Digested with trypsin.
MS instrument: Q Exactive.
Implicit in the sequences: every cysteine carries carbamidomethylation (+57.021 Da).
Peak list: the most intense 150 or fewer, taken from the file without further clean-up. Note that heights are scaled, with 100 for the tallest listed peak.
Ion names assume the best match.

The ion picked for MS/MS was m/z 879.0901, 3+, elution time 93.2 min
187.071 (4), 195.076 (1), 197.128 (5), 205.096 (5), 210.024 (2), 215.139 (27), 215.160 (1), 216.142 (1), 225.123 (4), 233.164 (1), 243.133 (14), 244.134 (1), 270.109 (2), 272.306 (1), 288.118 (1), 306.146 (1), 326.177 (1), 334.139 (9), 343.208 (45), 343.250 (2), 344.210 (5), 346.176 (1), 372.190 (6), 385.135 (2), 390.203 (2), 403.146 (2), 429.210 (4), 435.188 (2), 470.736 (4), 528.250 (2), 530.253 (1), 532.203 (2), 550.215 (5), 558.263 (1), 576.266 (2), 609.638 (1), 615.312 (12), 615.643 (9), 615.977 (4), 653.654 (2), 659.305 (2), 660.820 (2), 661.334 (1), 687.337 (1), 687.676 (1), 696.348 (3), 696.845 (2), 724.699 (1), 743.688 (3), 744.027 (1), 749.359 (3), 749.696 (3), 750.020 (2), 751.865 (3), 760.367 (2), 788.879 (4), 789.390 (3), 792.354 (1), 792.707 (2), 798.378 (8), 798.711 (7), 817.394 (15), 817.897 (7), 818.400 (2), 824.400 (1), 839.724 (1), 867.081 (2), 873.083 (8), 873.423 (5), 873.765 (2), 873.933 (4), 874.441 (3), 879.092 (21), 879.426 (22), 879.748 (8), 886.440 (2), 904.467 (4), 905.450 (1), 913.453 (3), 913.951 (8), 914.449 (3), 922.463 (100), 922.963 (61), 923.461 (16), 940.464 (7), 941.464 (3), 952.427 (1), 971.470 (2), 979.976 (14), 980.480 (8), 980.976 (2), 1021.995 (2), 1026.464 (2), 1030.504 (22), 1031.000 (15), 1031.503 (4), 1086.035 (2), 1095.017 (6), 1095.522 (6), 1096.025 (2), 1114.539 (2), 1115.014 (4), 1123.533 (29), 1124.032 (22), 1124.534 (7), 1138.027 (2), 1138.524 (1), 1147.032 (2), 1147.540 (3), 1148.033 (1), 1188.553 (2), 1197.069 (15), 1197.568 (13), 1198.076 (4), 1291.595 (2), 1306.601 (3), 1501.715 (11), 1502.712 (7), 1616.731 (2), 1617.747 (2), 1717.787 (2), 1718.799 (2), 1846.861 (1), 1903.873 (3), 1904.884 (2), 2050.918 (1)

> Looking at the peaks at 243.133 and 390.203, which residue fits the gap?
For a gap of 147.070, the match is phenylalanine (F), with residue mass 147.068.

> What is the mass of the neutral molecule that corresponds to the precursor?
Applying (m/z − 1.00728) × 3 yields 2634.248 Da.

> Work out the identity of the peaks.
187.071 → int. GE
205.096 → int. FG
215.139 → a2
216.142 → a2 isotope
225.123 → b2-18
243.133 → b2
244.134 → b2 isotope
270.109 → int. GET-18
288.118 → int. GET
326.177 → y3-17
334.139 → int. FGE
343.208 → y3
344.210 → y3 isotope
372.190 → b3-18
390.203 → b3
403.146 → int. GETD
429.210 → b4-18
435.188 → int. FGET
470.736 → y7^2+
528.250 → y8^2+
558.263 → b5-18
576.266 → b5
659.305 → b6-18
660.820 → y10^2+
687.337 → y11-18^2+
696.348 → y11^2+
696.845 → y11^2+ isotope
749.359 → y20^3+
749.696 → y20^3+ isotope
751.865 → y12-17^2+
760.367 → y12^2+
788.879 → y13^2+
798.378 → y21^3+
798.711 → y21^3+ isotope
817.394 → y14^2+
817.897 → y14^2+ isotope
818.400 → y14^2+ 2nd isotope
873.083 → p-18^3+
873.423 → p-18^3+ isotope
873.765 → p-18^3+ 2nd isotope
879.092 → p^3+
879.426 → p^3+ isotope
913.453 → y16-18^2+
913.951 → y16-17^2+
914.449 → y16-17^2+ isotope
922.463 → y16^2+
922.963 → y16^2+ isotope
923.461 → y16^2+ 2nd isotope
940.464 → y7
941.464 → y7 isotope
971.470 → y17-17^2+
979.976 → y17^2+
980.480 → y17^2+ isotope
980.976 → y17^2+ 2nd isotope
1021.995 → y18-17^2+
1030.504 → y18^2+
1031.000 → y18^2+ isotope
1031.503 → y18^2+ 2nd isotope
1095.017 → y19^2+
1095.522 → y19^2+ isotope
1096.025 → y19^2+ 2nd isotope
1114.539 → y20-18^2+
1115.014 → y20-17^2+
1123.533 → y20^2+
1124.032 → y20^2+ isotope
1124.534 → y20^2+ 2nd isotope
1138.027 → b20-18^2+
1138.524 → b20-18^2+ isotope
1147.032 → b20^2+
1147.540 → b20^2+ isotope
1148.033 → b20^2+ 2nd isotope
1188.553 → y21-17^2+
1197.069 → y21^2+
1197.568 → y21^2+ isotope
1198.076 → y21^2+ 2nd isotope
1501.715 → y12-18
1502.712 → y12-18 isotope

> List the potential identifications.
* ELFGETDPLGGQAHKDYYRDPAR (confidence 99%)